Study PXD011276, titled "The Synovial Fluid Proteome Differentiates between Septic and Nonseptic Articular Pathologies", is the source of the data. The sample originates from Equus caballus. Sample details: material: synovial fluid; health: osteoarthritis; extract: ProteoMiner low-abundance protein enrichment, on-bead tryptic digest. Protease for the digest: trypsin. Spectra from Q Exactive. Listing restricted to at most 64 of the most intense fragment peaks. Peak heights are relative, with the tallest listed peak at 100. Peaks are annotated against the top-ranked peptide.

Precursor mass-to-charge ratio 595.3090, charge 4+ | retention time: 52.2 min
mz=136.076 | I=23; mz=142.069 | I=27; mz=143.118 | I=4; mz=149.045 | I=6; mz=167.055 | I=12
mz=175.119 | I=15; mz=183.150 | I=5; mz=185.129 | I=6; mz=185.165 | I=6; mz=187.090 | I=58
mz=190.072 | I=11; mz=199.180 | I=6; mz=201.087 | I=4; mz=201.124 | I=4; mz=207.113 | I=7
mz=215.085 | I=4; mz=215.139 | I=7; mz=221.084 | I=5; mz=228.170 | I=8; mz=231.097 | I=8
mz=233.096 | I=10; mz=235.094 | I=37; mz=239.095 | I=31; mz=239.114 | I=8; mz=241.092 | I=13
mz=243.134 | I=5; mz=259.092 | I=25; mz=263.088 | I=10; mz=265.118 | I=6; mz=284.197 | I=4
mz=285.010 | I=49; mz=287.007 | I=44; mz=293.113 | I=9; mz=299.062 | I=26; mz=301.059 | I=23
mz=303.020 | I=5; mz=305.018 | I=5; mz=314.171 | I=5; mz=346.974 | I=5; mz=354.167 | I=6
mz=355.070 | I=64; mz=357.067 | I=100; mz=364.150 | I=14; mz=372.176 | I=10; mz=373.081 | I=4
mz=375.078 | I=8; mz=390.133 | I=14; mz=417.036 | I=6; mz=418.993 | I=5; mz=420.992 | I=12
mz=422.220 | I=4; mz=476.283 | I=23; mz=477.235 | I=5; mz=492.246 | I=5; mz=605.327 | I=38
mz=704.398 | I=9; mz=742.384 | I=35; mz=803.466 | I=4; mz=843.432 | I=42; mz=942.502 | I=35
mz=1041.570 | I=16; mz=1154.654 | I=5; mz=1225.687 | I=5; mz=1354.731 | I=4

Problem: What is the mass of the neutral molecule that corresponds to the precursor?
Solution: It is 2377.207 Da, since (m/z − 1.00728) × 4 gives that value.

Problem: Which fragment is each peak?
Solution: y1 175.119, y4 476.283, y5 605.327, y6 742.384, y7 843.432, y7^2 422.220, y8 942.502, y9 1041.570, y10 1154.654, y11 1225.687, y12 1354.731, b2 263.088, a2 235.094, int(ALV) 284.197, int(EAL) 314.171, int(EEI-H2O) 354.167, int(YEA) 364.150, int(EEI) 372.176, int(MEE) 390.133, int(YEAL) 477.235, int(KYEA) 492.246, imm. Y 136.076

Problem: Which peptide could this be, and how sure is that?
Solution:
- MMEEIVKYEALVVTHESTIR	secure

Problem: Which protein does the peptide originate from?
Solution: Fibrinogen gamma chain (FGG, F6W2Y1), residues 115 to 134.

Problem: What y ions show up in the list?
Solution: y1, y4, y5, y6, y7, y8, y9, y10, y11 and y12.